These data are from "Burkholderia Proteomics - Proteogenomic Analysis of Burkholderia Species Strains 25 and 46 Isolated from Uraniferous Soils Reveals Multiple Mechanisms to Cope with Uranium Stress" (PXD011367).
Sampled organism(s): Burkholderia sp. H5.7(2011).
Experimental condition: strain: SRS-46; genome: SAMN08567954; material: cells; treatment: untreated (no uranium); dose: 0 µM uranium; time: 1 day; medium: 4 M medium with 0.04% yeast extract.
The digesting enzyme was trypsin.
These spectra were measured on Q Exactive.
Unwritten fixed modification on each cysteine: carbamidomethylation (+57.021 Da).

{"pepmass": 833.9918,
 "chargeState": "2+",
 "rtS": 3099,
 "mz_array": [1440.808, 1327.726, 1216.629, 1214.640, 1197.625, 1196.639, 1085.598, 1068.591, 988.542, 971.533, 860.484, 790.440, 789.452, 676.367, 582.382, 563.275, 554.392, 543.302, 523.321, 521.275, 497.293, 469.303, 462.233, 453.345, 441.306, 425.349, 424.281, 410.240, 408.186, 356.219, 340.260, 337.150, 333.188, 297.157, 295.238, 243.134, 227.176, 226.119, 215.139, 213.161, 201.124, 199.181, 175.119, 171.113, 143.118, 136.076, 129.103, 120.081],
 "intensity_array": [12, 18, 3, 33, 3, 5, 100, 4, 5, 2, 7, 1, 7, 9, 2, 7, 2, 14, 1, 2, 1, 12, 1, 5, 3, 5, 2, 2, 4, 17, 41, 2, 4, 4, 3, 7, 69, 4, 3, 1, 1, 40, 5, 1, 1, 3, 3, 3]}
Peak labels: none
Match: unidentified
Measured neutral mass: 1665.969 Da